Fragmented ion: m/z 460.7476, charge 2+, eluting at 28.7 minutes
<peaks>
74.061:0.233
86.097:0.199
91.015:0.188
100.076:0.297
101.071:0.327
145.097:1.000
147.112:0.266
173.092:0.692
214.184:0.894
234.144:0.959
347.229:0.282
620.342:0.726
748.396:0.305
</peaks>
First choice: ATQC[+57.0215]LLSK
Est. probability: 0.99
Modifications: carbamidomethylation on C4; Formula: C38H69N11O13S; Monoisotopic mass: 919.4797 Da; Bonds covered: 5 of 7; Protein match: Vitellogenin domain-containing protein (DPMN_192633, A0A9D4BFA6); Protein positions: 543-550; Precursor neutral mass: 919.481 Da; Stretches of unproven order: A1-T2, C4-L5
Assignments: y1 at 147.112, y2 at 234.144, y3 at 347.229, y5 at 620.342, y6 at 748.396, b2 at 173.092, a2 at 145.097, immonium T at 74.061, immonium L/I at 86.097, immonium Q at 101.071

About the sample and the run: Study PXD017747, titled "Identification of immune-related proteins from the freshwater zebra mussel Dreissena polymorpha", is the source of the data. The biological source of the sample is Dreissena polymorpha. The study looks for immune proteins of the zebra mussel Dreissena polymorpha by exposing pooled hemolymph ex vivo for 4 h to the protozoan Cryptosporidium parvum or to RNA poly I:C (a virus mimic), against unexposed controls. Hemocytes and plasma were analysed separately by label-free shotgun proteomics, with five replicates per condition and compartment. For digestion, trypsin was used. MS instrument: Q Exactive HF.